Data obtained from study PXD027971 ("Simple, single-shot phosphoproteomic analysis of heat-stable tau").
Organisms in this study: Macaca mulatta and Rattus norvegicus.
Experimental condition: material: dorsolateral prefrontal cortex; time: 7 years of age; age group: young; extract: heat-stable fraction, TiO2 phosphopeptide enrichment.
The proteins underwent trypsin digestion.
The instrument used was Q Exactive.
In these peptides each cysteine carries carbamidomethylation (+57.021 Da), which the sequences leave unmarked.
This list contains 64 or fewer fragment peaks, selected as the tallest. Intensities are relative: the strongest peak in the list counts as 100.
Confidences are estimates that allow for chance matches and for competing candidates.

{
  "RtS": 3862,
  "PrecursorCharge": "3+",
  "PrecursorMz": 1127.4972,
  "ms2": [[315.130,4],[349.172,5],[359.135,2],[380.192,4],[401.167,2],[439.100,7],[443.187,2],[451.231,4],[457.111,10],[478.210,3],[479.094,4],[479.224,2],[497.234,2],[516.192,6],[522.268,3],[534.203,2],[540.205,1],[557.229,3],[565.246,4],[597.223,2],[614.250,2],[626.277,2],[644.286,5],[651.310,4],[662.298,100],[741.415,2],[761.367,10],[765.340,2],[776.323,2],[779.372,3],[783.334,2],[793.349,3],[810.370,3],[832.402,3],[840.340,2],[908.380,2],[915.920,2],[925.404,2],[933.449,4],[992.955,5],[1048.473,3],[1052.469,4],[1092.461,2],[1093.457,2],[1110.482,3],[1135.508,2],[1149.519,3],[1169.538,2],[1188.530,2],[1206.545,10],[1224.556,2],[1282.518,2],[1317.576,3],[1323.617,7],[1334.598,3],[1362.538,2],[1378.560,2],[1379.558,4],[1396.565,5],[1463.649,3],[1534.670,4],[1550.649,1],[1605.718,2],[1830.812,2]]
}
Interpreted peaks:
y3: 349.172
y4: 478.210
y5: 565.246
y6: 662.298
y7: 761.367
y8: 832.402
y9: 933.449
y10: 1048.473
y11: 1149.519
y12: 1206.545
y13: 1334.598
y14: 1463.649
y15: 1534.670
y16: 1605.718
y18: 1830.812
y18++: 915.920
y20++: 992.955
b3: 315.130
b4: 443.187
b5: 557.229
b6: 614.250
b8: 810.370
b9: 925.404
b11: 1110.482
b13: 1282.518
b14: 1396.565
b16: 1550.649
y6-H2O: 644.286
y12-H2O: 1188.530
y13-NH3: 1317.576
b5-NH3: 540.205
b6-NH3: 597.223
b8-NH3: 793.349
b9-NH3: 908.380
b11-H2O: 1092.461
b11-NH3: 1093.457
b14-H2O: 1378.560
b14-NH3: 1379.558
int PGPQ: 380.192
int PSES: 401.167
int PGPQA: 451.231
int PVDGQ: 497.234
int PSESD: 516.192
int PGPQAA: 522.268
Call: NAEQNGPVDGQGDNPGPQAAEQGTDTAVPSESDK
P(correct): 0.99
Mods: none | Elemental formula: C135H210N42O60 | Calculated mass: 3379.4672 Da | Precursor error: +0.7 ppm | Source protein: Heat shock 70 kDa protein 4 (HSPA4, G7MUB7) | Species: Macaca mulatta | Observed mass: 3379.470 Da | Order taken from the database: N1-E3, P7-V8, G10-Q11, G12-D13, P15-G16, P17-Q18, S32-K34